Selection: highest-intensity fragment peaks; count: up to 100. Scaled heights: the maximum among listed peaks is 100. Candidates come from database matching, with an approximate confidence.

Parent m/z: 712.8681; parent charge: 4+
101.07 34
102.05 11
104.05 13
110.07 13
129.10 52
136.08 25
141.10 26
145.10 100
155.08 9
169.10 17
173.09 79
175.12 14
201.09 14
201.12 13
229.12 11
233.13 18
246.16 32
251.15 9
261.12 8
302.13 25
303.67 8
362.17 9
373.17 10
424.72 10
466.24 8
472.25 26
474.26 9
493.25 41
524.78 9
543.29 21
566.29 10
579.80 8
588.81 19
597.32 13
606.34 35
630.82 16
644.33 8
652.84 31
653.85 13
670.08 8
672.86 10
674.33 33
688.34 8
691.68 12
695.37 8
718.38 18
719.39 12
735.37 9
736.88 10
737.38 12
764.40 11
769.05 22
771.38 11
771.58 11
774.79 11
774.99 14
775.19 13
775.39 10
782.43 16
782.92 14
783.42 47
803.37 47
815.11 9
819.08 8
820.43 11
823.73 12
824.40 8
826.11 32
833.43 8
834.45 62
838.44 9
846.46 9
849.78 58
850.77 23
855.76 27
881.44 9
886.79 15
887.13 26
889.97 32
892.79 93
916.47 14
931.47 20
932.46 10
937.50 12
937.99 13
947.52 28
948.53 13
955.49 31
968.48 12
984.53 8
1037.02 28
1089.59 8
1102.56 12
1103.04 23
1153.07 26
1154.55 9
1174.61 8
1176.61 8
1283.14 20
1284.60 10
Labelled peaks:
y1 +R 175.12
y2 +A 246.16
y4 +PE 472.25
y5 +A 543.29
y6 +M 674.33
y7 +E 803.37
y8 +K 931.47
y8(2+) 466.24
y10(2+) +SL 566.29
y11(2+) +E 630.82
y19(3+) 764.40
y20(2+) +G 1174.61
y20(3+) 783.42
y21(3+) +Q 826.11
y22(3+) +A 849.78
y23(3+) +E 892.79
y24(3+) +A 916.47
b2 +TA 173.09
b3 +E 302.13
b4 +A 373.17
b2-H2O 155.08
a2 145.10
imm. Q 101.07
imm. E 102.05
imm. M 104.05
imm. Y 136.08
Plausible peptides: {"TAEAQGLYERLLKDESLKEMAPEAR": "very high, 99%"}
Modifications: none; Calculated mass: 2847.4437 Da; Protein: Tetratricopeptide TPR_2 repeat protein (Amuc_1240, B2URI0); Location: 241-265; Species: Akkermansia muciniphila; Stretches of unproven order: L7-D14, S16-L17, P22-E23

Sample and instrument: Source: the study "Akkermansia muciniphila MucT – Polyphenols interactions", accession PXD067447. The sample analysed here came from Akkermansia muciniphila ATCC BAA-835. Sample details: strain: MucT (ATCC BAA-835); material: cells; medium: basal medium; treatment: vehicle control; time: 21 h. For digestion, trypsin was used. The spectra come from Orbitrap Exploris 480, and fragmentation was by HCD.